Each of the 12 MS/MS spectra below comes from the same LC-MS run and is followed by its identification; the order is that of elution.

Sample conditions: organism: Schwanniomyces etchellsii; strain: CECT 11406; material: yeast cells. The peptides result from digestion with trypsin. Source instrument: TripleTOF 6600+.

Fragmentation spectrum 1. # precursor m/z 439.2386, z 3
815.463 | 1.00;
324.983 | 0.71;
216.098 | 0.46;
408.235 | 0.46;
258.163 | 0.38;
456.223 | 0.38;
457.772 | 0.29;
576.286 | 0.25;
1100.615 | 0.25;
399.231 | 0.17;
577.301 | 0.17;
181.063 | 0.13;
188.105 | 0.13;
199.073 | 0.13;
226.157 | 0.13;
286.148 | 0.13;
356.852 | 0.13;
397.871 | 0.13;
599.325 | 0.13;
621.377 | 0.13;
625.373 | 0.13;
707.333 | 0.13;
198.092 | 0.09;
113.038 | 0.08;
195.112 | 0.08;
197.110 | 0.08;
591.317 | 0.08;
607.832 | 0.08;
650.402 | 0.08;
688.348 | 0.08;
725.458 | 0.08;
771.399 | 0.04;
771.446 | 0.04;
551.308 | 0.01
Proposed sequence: TNWVPSNIKEK (90%)
Calculated mass: 1314.6932 Da; Share of listed intensity explained: 46%
Annotation: 188.105: a2, 199.073: b2-NH3, 216.098: b2, 399.231: y7-H2O++, 408.235: y7++, 457.772: y8++, 599.325: y10-NH3++, 607.832: y10++, 815.463: y7, 1100.615: y9

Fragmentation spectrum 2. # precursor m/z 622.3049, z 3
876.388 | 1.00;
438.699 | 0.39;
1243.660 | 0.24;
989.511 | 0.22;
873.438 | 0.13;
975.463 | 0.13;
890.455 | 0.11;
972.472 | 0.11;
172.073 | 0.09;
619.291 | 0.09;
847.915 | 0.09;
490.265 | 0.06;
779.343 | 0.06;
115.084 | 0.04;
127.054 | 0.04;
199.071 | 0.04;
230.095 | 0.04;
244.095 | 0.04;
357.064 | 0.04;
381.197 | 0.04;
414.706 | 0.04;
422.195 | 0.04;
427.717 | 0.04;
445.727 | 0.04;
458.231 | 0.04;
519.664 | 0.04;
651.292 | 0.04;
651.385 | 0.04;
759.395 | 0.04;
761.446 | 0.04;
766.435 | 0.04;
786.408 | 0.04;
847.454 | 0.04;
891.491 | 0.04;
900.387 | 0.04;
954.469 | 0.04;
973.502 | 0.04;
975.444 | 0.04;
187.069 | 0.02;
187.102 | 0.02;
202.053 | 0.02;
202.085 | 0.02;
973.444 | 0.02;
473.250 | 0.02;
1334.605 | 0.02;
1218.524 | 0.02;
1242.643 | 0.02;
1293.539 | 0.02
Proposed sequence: GNGPLNHTVVPC[Carbamidomethyl]ESIDR (90%)
Calculated mass: 1863.8897 Da; Share of listed intensity explained: 60%
Annotation: 172.073: b2, 422.195: b5-NH3, 438.699: y7++, 445.727: b9++, 490.265: y4, 779.343: y6, 873.438: b9-NH3, 876.388: y7, 890.455: b9, 972.472: b10-NH3, 975.463: y8, 989.511: b10

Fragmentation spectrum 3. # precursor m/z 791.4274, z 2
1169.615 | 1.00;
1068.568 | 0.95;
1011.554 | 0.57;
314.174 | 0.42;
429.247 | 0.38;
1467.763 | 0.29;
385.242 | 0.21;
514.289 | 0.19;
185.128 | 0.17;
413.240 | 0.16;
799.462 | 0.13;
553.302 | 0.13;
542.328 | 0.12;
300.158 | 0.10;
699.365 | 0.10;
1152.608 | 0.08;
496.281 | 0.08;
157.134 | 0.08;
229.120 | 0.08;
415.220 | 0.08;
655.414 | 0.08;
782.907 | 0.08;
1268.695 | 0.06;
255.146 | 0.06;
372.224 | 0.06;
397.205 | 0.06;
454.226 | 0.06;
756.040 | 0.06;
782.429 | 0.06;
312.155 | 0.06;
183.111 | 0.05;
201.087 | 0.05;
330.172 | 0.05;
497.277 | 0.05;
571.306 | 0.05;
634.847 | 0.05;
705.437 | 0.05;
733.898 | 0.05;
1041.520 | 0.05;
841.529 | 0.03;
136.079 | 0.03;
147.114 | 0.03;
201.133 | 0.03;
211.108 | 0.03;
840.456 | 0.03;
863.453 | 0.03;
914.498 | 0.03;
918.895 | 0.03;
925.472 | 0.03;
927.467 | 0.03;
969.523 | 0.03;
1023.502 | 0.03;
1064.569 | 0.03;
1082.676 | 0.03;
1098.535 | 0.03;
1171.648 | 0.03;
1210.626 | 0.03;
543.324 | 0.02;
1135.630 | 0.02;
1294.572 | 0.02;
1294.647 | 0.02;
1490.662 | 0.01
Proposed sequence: LAEVTGPDGSLIGPGAK (99%)
Calculated mass: 1580.8410 Da; Share of listed intensity explained: 79%
Annotation: 147.114: y1, 157.134: a2, 185.128: b2, 201.087: int. AE, 211.108: int. EV-H2O, 229.120: int. EV, 300.158: int. AEV, 314.174: b3, 372.224: y4, 385.242: a4, 413.240: b4, 429.247: y5, 496.281: b5-H2O, 497.277: y11-H2O++, 514.289: b5, 542.328: y6, 553.302: b6-H2O, 571.306: b6, 634.847: y14++, 655.414: y7, 699.365: y15++, 782.429: prec-H2O++, 782.907: prec-NH3++, 799.462: y9, 914.498: y10, 1011.554: y11, 1068.568: y12, 1152.608: y13-NH3, 1169.615: y13, 1210.626: b13, 1268.695: y14

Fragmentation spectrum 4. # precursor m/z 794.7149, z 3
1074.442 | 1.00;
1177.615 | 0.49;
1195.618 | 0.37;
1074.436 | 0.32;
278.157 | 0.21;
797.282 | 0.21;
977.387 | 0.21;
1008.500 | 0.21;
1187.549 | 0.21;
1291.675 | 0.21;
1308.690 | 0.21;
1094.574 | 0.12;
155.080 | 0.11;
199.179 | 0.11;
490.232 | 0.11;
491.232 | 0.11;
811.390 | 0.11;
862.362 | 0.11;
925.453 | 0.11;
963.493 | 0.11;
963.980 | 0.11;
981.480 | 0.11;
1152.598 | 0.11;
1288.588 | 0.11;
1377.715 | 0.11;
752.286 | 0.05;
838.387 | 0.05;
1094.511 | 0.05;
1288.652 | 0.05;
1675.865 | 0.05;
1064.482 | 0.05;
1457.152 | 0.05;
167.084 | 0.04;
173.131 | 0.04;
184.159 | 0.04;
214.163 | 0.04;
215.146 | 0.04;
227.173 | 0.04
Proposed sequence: ILDNHPFSVATIPDEENPDMK (90%)
Calculated mass: 2381.1209 Da; Share of listed intensity explained: 58%
Annotation: 199.179: a2, 227.173: b2, 278.157: y2, 490.232: y4, 838.387: y15-NH3++, 862.362: y7, 977.387: y8, 1074.442: y9, 1094.574: b10, 1177.615: b11-H2O, 1195.618: b11, 1288.588: y11, 1291.675: b12-NH3, 1308.690: b12

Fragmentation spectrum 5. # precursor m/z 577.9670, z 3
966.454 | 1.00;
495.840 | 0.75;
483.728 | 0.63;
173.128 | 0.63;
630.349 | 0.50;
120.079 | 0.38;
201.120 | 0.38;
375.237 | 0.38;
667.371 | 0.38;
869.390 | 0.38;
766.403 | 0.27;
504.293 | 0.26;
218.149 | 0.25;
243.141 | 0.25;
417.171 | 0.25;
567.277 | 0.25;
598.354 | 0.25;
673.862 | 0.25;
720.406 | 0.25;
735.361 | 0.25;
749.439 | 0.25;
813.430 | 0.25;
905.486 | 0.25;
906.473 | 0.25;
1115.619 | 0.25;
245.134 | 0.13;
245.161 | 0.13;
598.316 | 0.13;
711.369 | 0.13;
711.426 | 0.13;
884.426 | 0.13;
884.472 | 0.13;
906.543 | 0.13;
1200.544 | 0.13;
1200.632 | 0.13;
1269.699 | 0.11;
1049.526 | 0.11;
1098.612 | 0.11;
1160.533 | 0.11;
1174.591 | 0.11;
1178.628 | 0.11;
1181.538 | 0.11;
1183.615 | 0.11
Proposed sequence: LNLQTPVPSDYEISR (85%)
Calculated mass: 1730.8839 Da; Share of listed intensity explained: 24%
Annotation: 375.237: y3, 483.728: y8++, 667.371: b6, 869.390: y7, 966.454: y8

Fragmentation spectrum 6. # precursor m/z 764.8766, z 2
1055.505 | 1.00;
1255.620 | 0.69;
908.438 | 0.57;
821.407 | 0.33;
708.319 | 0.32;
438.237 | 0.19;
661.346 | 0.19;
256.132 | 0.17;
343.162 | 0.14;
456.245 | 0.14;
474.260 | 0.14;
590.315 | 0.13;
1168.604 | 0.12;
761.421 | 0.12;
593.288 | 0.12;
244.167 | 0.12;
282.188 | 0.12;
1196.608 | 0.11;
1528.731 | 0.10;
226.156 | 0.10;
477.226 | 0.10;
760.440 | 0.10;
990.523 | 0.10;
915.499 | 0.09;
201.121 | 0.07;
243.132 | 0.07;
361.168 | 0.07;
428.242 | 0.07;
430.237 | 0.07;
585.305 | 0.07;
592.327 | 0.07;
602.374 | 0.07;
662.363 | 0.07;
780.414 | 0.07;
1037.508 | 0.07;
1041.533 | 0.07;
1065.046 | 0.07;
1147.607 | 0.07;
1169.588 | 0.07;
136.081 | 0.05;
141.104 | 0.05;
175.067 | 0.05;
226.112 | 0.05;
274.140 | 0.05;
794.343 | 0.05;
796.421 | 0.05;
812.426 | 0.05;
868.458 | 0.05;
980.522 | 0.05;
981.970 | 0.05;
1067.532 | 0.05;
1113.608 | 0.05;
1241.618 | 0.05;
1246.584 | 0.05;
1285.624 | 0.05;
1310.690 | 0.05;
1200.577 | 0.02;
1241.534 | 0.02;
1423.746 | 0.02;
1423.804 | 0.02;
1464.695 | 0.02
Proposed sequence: SSVSLFSIDYDAPK (99%)
Calculated mass: 1527.7457 Da; Share of listed intensity explained: 58%
Annotation: 226.156: y2-H2O, 244.167: y2, 256.132: b3-H2O, 274.140: b3, 343.162: b4-H2O, 361.168: b4, 430.237: y4, 456.245: b5-H2O, 474.260: b5, 593.288: y5, 708.319: y6, 821.407: y7, 908.438: y8, 1037.508: y9-H2O, 1055.505: y9, 1168.604: y10, 1255.620: y11

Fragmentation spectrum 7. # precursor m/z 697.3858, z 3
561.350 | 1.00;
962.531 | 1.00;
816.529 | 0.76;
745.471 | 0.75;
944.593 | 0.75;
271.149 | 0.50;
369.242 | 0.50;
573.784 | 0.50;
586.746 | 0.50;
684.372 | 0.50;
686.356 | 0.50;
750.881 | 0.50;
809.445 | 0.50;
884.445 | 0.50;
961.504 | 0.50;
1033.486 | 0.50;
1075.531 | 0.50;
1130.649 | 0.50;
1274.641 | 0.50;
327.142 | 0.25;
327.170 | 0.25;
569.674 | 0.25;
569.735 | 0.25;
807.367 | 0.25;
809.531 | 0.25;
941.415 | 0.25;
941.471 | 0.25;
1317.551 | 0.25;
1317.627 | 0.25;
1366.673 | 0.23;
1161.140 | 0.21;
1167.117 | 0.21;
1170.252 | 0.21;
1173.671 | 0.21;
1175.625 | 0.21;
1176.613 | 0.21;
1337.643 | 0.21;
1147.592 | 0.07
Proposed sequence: VYALKGEAENAQAALSLITK (90%)
Calculated mass: 2089.1419 Da; Share of listed intensity explained: 34%
Annotation: 561.350: y5, 573.784: b11++, 745.471: y7, 816.529: y8, 944.593: y9, 961.504: b9, 1075.531: b10, 1274.641: b12

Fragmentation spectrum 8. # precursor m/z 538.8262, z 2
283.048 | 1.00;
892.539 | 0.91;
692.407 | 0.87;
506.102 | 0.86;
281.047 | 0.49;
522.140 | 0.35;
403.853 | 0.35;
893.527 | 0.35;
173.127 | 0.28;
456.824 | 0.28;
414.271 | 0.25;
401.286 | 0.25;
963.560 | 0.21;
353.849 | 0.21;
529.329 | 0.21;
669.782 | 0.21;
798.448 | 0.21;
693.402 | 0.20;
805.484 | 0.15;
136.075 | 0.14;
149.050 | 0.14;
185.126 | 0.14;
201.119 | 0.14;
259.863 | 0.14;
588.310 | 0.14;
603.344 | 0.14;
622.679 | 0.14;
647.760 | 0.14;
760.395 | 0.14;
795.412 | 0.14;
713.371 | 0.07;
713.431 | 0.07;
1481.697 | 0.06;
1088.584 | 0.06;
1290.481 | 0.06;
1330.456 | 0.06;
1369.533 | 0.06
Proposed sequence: LASIYQLLR (99%)
Calculated mass: 1075.6390 Da; Share of listed intensity explained: 28%
Annotation: 136.075: imm(Y), 185.126: b2, 401.286: y3, 692.407: y5, 805.484: y6, 892.539: y7, 963.560: y8

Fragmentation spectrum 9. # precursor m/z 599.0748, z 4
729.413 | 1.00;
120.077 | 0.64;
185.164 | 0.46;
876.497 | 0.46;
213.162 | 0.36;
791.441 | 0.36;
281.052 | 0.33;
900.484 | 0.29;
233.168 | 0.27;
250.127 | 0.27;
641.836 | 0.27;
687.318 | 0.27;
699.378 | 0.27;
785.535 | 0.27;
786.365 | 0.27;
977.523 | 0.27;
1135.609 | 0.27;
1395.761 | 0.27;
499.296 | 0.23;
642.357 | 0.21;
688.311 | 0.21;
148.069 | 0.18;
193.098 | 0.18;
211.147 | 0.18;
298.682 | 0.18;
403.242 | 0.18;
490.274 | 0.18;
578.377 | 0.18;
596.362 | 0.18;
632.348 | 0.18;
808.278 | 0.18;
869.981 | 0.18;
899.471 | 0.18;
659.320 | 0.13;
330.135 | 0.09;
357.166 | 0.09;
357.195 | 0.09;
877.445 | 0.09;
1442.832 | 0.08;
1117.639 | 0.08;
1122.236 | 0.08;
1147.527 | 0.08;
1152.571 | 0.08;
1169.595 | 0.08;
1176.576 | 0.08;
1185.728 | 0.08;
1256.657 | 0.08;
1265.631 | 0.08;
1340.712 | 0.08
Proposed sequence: VLPTSC[Carbamidomethyl]QLVLFSATFPTEVRK (90%)
Calculated mass: 2392.2825 Da; Share of listed intensity explained: 34%
Annotation: 185.164: a2, 213.162: b2, 641.836: y11++, 729.413: y6, 876.497: y7, 899.471: b8, 977.523: y8, 1135.609: y10, 1265.631: y11-NH3, 1395.761: y12

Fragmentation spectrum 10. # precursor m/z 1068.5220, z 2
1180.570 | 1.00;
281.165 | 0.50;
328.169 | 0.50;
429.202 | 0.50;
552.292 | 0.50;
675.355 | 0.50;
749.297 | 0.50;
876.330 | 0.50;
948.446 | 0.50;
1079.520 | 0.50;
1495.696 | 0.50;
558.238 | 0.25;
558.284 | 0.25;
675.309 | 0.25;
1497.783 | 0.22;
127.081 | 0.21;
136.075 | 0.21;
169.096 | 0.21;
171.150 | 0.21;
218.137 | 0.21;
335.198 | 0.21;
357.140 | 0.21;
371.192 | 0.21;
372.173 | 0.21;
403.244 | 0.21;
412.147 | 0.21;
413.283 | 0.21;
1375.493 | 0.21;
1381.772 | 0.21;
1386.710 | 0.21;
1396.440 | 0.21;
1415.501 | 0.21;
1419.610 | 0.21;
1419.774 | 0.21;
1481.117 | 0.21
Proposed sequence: VVELEADSITMC[Carbamidomethyl]IGPWTSK (90%)
Calculated mass: 2135.0279 Da; Share of listed intensity explained: 31%
Annotation: 171.150: a2, 335.198: y3, 429.202: int. LEAD, 675.355: y6, 1079.520: y9, 1180.570: y10, 1495.696: y13

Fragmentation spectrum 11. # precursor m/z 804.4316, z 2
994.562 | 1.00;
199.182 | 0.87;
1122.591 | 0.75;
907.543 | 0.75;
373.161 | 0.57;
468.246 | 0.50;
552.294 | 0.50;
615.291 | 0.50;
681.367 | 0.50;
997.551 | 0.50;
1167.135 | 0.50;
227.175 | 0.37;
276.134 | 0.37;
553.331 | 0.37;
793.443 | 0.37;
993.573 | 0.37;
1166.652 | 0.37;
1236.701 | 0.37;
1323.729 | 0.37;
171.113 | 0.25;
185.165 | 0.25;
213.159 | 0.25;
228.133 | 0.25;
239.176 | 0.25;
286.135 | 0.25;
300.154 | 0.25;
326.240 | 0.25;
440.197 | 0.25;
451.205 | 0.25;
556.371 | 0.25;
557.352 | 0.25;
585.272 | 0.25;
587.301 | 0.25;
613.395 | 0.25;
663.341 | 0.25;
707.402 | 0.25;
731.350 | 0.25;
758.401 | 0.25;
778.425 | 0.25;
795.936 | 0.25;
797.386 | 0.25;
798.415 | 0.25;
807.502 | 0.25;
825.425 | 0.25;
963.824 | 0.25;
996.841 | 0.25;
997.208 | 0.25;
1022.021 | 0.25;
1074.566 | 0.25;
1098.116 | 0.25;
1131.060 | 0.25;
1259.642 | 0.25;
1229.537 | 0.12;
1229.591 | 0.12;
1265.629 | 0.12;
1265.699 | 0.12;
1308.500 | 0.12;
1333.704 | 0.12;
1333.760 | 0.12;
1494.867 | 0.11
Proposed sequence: GLDSLESILQLYEK (90%)
Calculated mass: 1606.8454 Da; Share of listed intensity explained: 25%
Annotation: 171.113: b2, 286.135: b3, 373.161: b4, 468.246: b5-H2O, 552.294: y4, 587.301: a6, 615.291: b6, 663.341: y5-NH3, 793.443: y6, 797.386: b8-H2O, 993.573: y8, 1122.591: y9

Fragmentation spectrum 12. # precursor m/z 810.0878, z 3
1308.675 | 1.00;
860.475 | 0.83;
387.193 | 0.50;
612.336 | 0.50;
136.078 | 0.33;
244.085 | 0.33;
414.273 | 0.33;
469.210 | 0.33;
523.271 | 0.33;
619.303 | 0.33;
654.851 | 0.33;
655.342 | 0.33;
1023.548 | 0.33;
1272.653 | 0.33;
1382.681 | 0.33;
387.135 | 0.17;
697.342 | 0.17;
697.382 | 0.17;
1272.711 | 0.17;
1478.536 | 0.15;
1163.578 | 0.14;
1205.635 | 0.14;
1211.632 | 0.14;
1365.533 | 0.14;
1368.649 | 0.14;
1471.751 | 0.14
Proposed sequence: NELAAIMITYPSTYGLFEPGIK (90%)
Calculated mass: 2427.2396 Da; Share of listed intensity explained: 48%
Annotation: 136.078: imm(Y), 414.273: y4, 612.336: b6, 654.851: y12++, 860.475: y8, 1023.548: y9, 1211.632: y11, 1308.675: y12, 1471.751: y13